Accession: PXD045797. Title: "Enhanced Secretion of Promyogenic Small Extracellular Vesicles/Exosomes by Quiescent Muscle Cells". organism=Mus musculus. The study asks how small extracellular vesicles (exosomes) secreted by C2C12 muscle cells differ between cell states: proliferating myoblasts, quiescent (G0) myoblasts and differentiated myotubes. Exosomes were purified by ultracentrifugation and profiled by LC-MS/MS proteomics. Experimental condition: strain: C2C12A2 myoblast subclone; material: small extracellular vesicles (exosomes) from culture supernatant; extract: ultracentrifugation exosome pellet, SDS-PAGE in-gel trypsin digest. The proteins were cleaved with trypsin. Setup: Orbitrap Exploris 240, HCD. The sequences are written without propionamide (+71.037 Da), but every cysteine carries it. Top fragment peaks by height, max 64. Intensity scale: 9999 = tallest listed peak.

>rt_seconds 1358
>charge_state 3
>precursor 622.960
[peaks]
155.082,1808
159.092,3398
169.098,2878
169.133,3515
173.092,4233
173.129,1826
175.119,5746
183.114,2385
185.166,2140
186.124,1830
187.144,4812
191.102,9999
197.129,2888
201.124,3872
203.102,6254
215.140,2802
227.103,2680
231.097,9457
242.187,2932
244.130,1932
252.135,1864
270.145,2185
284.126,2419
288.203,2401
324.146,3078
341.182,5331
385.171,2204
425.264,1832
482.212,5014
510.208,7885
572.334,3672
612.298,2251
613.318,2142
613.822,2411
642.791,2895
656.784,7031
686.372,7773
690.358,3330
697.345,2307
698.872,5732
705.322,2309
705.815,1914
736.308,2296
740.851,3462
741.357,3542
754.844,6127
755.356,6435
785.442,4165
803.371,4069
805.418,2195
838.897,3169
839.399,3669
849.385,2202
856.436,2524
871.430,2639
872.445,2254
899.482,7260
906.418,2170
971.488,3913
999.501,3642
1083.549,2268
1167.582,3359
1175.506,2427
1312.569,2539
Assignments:
ion	m/z
y2	191.102
b4	510.208
b6	736.308
b7	849.385
b8	906.418
b11	1175.506
b12	1312.569
b12++	656.784
b13++	705.322
b14++	754.844
b15++	803.371
b16++	838.897
y2-H2O	173.092
y3-H2O	244.130
y4-H2O	341.182
a4	482.212
internal PAT-H2O	252.135
internal PAT	270.145
imm W	159.092
b16++ M+1	839.399
Candidate: ADWHPELGPDGHPVPATA
Conf.: very strong
Modified residues: none
Formula: C84H119N23O26
Explained intensity: 34%
Taxon: Mus musculus
Neutral mass: 1865.858 Da
Cleavage: one end was not made by the enzyme
Residues whose order the peaks leave open: A1-H4, P5-E6, P9-G11, T17-A18